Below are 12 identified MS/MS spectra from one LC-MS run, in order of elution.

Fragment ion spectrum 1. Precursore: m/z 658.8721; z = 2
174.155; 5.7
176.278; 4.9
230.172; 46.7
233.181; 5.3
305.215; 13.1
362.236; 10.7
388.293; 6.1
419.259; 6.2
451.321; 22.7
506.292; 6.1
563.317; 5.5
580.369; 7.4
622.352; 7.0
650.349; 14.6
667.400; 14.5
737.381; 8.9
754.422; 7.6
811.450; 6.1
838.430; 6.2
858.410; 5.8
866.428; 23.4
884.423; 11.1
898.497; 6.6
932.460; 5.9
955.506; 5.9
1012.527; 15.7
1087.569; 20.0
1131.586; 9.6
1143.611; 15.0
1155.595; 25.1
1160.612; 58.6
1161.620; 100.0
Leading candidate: (tmtpro)-GGSGSSEK(tmtpro), probability 0.99
What each peak is: 866.43 -> b7; 451.32 -> y1; 650.35 -> b5; 667.40 -> y3; 305.22 -> whole tag; 362.24 -> b1; 737.38 -> b6; 754.42 -> y4; 580.37 -> y2; 622.35 -> a5; 898.50 -> y6; 419.26 -> b2; 838.43 -> a7; 506.29 -> b3; 811.45 -> y5; 955.51 -> y7; 563.32 -> b4

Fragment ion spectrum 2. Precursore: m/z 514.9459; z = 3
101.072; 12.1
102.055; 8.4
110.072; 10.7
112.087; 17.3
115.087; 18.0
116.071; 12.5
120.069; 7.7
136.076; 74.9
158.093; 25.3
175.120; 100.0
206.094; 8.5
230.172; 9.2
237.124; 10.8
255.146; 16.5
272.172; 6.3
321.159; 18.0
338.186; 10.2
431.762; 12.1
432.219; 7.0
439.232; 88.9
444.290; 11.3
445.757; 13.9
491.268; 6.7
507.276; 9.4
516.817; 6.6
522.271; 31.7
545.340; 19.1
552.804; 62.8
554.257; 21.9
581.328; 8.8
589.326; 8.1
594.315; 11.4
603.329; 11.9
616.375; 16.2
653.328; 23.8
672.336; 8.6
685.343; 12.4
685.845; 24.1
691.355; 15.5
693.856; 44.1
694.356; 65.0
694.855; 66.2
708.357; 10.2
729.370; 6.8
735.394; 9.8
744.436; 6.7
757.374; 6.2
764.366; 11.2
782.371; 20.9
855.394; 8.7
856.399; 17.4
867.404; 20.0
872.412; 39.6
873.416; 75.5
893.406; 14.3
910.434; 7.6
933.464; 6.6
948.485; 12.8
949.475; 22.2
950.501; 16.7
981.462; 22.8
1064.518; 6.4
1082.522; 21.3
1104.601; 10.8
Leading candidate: (tmtpro)-RTAQEVDTYR, probability 0.99
What each peak is: 175.12 -> y1; 439.23 -> y3; 136.08 -> immonium Y; 552.80 -> b7++; 158.09 -> y1-NH3; 653.33 -> y5; 981.46 -> y8; 554.26 -> y4; 1082.52 -> y9; 782.37 -> y6; 545.34 -> b2-NH3; 321.16 -> y2-NH3; 112.09 -> immonium R-NH3; 616.38 -> b3-NH3; 893.41 -> y7-NH3; 445.76 -> b5++; 101.07 -> immonium Q; 603.33 -> b8++; 764.37 -> y6-H2O; 1104.60 -> b7; 338.19 -> y2; 102.06 -> immonium E; 910.43 -> y7; 744.44 -> b4-NH3

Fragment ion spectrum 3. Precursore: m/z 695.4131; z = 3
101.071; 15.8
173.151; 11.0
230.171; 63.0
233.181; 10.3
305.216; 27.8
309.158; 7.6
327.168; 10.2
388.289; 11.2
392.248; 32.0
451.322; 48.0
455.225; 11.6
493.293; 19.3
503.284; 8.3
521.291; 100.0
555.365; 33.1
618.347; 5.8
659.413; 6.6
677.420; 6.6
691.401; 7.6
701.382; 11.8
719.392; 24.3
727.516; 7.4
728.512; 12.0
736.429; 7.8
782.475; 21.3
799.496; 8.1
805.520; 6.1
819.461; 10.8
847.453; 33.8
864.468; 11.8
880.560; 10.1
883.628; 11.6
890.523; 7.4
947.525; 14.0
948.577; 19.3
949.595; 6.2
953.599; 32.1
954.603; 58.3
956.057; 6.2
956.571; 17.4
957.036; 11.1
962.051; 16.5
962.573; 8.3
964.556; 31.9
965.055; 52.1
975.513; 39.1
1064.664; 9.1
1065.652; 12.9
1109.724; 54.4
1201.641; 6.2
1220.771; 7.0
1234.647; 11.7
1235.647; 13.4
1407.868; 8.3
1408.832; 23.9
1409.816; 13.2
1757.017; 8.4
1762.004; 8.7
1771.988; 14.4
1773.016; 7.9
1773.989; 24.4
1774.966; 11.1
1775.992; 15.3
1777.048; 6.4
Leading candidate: (tmtpro)-SEPTQQPEK(tmtpro)K(tmtpro), probability 0.99
What each peak is: 521.29 -> b2; 1109.72 -> y4; 451.32 -> y1; 975.51 -> b6; 847.45 -> b5; 555.37 -> y4++; 392.25 -> b1; 305.22 -> whole tag; 719.39 -> b4; 782.48 -> y8++; 493.29 -> a2; 101.07 -> immonium Q; 701.38 -> b4-H2O; 455.23 -> internal-PTQQ; 883.63 -> y2; 819.46 -> a5; 327.17 -> internal-PTQ; 503.28 -> b2-H2O; 309.16 -> internal-PTQ-H2O; 691.40 -> a4; 618.35 -> b3

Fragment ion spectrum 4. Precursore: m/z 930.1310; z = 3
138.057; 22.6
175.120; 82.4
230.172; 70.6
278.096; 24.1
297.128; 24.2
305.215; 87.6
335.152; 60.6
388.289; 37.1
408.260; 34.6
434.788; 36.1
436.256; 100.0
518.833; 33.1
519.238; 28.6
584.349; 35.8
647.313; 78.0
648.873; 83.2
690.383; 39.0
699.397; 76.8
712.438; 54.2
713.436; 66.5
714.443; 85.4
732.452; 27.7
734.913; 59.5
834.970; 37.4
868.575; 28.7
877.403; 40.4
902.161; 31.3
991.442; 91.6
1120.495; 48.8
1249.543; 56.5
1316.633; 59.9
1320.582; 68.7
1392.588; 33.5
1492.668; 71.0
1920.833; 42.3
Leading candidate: (tmtpro)-MK(tmtpro)PAMETAAEENTEQSQER, probability 0.99
What each peak is: 436.26 -> b1; 991.44 -> y8; 305.22 -> whole tag; 648.87 -> b6++; 175.12 -> y1; 647.31 -> y5; 699.40 -> b7++; 1492.67 -> y13; 1320.58 -> y11; 734.91 -> b8++; 1249.54 -> y10; 1120.50 -> y9; 1920.83 -> y17; 877.40 -> y7; 690.38 -> b7-H2O++; 834.97 -> b10++; 434.79 -> b2++; 584.35 -> b5++; 408.26 -> a1; 518.83 -> b4++; 868.58 -> b2

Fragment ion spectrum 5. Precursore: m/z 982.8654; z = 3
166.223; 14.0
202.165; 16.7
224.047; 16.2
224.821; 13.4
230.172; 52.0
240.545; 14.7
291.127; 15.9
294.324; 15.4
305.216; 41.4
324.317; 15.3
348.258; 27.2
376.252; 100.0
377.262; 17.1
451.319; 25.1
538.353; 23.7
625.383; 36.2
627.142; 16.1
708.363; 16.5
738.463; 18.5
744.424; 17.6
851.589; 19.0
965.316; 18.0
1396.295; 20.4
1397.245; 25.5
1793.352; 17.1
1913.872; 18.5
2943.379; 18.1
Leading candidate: (tmtpro)-APEAAVSDDGK(tmtpro)SDDELLSSK(tmtpro), probability 0.90
What each peak is: 376.25 -> b1; 305.22 -> whole tag; 625.38 -> y3; 348.26 -> a1; 451.32 -> y1; 538.35 -> y2; 738.46 -> y4; 744.42 -> b5

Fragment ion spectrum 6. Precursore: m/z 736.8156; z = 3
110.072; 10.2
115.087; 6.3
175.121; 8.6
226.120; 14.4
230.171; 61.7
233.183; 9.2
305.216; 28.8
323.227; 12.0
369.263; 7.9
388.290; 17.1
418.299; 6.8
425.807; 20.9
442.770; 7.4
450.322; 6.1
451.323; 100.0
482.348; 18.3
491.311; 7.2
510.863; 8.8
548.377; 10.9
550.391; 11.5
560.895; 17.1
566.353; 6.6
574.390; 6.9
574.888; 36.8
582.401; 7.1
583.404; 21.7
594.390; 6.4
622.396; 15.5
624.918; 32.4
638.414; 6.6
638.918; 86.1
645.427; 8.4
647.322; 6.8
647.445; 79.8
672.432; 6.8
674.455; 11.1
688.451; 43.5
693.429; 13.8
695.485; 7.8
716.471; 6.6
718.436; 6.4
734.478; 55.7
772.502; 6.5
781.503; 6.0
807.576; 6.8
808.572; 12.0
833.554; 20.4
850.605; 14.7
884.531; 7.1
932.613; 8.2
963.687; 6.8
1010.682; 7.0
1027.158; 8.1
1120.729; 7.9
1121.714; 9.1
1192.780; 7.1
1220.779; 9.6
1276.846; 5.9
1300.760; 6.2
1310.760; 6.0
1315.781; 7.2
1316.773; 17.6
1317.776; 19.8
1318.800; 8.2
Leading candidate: (tmtpro)-K(tmtpro)LLGQQVVSPVK(tmtpro), probability 0.99
What each peak is: 451.32 -> y1; 638.92 -> b6++; 647.45 -> y3; 734.48 -> y4; 688.45 -> b7++; 574.89 -> b5++; 305.22 -> whole tag; 425.81 -> b2++; 833.55 -> y5; 482.35 -> b3++; 850.61 -> b2; 550.39 -> y2; 510.86 -> b4++; 932.61 -> y6; 369.26 -> b1++; 491.31 -> y11+++; 963.69 -> b3; 716.47 -> y4-H2O; 772.50 -> b9-H2O++; 781.50 -> b9++

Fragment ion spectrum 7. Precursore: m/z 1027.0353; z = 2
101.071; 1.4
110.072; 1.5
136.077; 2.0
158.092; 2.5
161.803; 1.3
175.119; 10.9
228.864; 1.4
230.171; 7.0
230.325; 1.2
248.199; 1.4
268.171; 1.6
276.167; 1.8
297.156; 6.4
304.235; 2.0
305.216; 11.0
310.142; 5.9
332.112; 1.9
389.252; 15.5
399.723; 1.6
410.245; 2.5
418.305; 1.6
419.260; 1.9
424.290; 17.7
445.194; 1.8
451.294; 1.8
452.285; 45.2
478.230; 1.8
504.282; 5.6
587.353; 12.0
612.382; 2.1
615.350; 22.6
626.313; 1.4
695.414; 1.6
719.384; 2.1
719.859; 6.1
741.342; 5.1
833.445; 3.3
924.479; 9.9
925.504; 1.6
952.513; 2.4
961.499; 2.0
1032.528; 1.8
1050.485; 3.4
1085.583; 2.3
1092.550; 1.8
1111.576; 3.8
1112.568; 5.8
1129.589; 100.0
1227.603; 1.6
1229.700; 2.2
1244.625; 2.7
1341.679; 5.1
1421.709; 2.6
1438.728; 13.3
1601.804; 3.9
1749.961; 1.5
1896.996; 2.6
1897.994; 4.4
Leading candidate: (tmtpro)-FYPPDPAQLSEDITR, probability 0.99
What each peak is: 1129.59 -> y10; 452.29 -> b1; 615.35 -> b2; 424.29 -> a1; 389.25 -> y3; 1438.73 -> y13; 587.35 -> a2; 305.22 -> whole tag; 175.12 -> y1; 924.48 -> b5; 297.16 -> internal-PAQ; 719.86 -> y13++; 310.14 -> internal-PPD; 1112.57 -> y10-NH3; 504.28 -> y4; 1341.68 -> y12; 1601.80 -> y14; 1111.58 -> y10-H2O; 833.45 -> y7; 1244.63 -> y11; 1421.71 -> y13-NH3; 410.25 -> internal-PAQL; 158.09 -> y1-NH3; 136.08 -> immonium Y; 961.50 -> y8; 332.11 -> internal-SED; 478.23 -> internal-PPDPA; 1092.55 -> b7; 1032.53 -> y9; 445.19 -> internal-LSED; 276.17 -> y2; 1227.60 -> y11-NH3; 626.31 -> internal-PAQLSE; 101.07 -> immonium Q

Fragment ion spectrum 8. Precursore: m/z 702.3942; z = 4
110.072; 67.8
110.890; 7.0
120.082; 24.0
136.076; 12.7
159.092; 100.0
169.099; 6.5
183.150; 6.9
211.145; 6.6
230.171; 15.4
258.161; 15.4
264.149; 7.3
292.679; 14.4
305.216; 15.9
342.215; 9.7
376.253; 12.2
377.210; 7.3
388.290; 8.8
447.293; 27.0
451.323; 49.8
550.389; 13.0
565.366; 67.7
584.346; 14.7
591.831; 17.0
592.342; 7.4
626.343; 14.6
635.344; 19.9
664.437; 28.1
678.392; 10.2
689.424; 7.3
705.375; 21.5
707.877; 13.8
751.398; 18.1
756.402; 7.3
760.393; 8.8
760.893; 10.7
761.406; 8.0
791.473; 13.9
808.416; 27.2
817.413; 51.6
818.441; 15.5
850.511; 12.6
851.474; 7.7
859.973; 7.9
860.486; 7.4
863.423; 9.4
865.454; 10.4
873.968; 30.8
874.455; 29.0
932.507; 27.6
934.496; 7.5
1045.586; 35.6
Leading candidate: (tmtpro)-AVDDLNLHSYSNLPIWVNK(tmtpro), probability 0.99
What each peak is: 159.09 -> immonium W; 110.07 -> immonium H; 565.37 -> y2; 817.41 -> b12++; 451.32 -> y1; 1045.59 -> b7; 873.97 -> b13++; 664.44 -> y3; 932.51 -> b6; 808.42 -> b12-H2O++; 705.38 -> b4; 635.34 -> b9++; 751.40 -> b11-H2O++; 591.83 -> b8++; 305.22 -> whole tag; 626.34 -> b9-H2O++; 707.88 -> b10-H2O++; 136.08 -> immonium Y; 850.51 -> y4; 376.25 -> b1; 760.89 -> b11++ isotope; 865.45 -> b13-NH3++; 760.39 -> b11++; 183.15 -> internal-LP-CO; 211.15 -> internal-LP

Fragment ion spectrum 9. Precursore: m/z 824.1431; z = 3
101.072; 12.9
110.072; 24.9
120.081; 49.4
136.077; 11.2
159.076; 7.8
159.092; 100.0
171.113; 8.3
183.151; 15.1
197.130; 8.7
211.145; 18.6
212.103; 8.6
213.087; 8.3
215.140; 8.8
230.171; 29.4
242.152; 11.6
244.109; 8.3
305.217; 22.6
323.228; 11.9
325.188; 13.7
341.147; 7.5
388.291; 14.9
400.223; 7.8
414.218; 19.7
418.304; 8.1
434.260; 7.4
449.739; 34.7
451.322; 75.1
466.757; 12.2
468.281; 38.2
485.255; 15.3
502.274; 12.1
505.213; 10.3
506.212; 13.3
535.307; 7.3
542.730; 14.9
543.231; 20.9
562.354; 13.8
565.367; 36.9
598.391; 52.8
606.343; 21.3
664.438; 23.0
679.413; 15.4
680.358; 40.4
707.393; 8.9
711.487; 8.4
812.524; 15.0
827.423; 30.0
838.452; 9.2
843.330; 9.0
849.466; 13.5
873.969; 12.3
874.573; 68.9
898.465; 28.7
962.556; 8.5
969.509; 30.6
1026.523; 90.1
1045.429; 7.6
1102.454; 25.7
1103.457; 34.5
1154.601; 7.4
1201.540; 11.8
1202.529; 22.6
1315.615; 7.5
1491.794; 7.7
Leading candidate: (tmtpro)-YPDFAAGWALSIPLVNK(tmtpro), probability 0.99
What each peak is: 159.09 -> immonium W; 1026.52 -> b7; 451.32 -> y1; 874.57 -> y5; 120.08 -> immonium F; 680.36 -> b3; 468.28 -> b1; 565.37 -> y2; 969.51 -> b6; 827.42 -> b4; 898.47 -> b5; 664.44 -> y3; 305.22 -> whole tag; 211.15 -> internal-IP; 183.15 -> internal-IP-CO; 136.08 -> immonium Y; 213.09 -> internal-PD; 244.11 -> internal-GW

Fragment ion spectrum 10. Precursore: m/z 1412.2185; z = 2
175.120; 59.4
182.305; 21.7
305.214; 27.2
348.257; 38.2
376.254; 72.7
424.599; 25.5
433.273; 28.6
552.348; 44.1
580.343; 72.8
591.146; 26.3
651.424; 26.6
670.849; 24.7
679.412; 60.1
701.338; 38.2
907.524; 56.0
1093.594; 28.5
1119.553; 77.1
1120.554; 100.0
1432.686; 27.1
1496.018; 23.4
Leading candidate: (tmtpro)-AGFVLDEGLANPTDAFTVFYSER, probability 0.90
What each peak is: 1120.55 -> y9 isotope; 1119.55 -> y9; 580.34 -> b3; 376.25 -> b1; 679.41 -> b4; 175.12 -> y1; 907.52 -> b6; 552.35 -> a3; 348.26 -> a1; 701.34 -> y5; 433.27 -> b2; 1093.59 -> b8; 305.21 -> whole tag; 1432.69 -> y12; 651.42 -> a4

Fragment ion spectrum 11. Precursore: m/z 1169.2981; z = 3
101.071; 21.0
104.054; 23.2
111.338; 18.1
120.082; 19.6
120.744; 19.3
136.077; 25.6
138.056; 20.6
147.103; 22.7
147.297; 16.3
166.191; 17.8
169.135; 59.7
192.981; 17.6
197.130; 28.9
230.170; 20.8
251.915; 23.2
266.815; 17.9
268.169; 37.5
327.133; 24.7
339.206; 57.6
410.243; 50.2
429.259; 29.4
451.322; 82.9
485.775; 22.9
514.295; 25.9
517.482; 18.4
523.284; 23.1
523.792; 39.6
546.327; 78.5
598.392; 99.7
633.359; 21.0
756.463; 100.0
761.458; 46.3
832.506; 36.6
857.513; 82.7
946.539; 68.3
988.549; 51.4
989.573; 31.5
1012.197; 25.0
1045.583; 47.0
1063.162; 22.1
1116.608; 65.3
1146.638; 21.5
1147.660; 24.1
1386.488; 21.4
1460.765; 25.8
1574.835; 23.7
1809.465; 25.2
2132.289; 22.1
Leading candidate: (tmtpro)-GPSPLTMGAQDTLPVAAAFTETVNAYFK(tmtpro), probability 0.90
What each peak is: 756.46 -> b5; 598.39 -> y2; 451.32 -> y1; 857.51 -> b6; 546.33 -> b3; 946.54 -> y5; 1116.61 -> b9; 169.14 -> internal-PV-CO; 339.21 -> internal-PVAA; 988.55 -> b7; 410.24 -> internal-PVAAA; 1045.58 -> b8; 761.46 -> y3; 268.17 -> internal-PVA; 832.51 -> y4; 197.13 -> internal-PV; 1460.77 -> b12; 136.08 -> immonium Y; 104.05 -> immonium M; 1146.64 -> y7; 101.07 -> immonium Q; 120.08 -> immonium F

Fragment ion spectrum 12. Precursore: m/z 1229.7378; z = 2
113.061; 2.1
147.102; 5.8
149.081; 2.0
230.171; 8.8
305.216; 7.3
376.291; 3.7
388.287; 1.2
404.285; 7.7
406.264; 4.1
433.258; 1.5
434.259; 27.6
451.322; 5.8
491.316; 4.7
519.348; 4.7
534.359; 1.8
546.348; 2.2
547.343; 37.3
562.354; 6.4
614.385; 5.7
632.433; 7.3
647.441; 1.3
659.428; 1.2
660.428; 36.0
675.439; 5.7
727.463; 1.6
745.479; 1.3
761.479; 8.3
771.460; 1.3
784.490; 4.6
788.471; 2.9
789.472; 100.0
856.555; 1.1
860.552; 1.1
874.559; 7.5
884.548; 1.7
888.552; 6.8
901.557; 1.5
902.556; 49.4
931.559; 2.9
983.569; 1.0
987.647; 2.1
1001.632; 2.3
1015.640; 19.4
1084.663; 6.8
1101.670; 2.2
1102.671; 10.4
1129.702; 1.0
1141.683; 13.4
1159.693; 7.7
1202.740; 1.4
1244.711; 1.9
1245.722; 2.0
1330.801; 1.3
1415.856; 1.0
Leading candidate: (tmtpro)-VSALNVLQDLGLFGLYK(tmtpro), probability 0.99
What each peak is: 789.47 -> b5; 404.29 -> b1; 305.22 -> whole tag; 888.55 -> b6; 562.35 -> b3; 451.32 -> y1; 675.44 -> b4; 614.39 -> y2; 491.32 -> b2; 784.49 -> y4; 376.29 -> a1; 931.56 -> y5; 1001.63 -> b7; 1101.67 -> y7; 1245.72 -> b9 isotope; 1244.71 -> b9; 534.36 -> a3; 727.46 -> y3; 771.46 -> b5-H2O; 647.44 -> a4; 860.55 -> a6; 1129.70 -> b8

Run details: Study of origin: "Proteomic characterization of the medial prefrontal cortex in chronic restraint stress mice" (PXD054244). The sample was obtained from Mus musculus. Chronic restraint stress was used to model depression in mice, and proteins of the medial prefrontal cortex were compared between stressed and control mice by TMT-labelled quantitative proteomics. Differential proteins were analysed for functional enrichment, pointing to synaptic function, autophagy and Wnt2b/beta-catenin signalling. Experimental condition: material: medial prefrontal cortex. Digest: trypsin. Recorded on Orbitrap Fusion Lumos.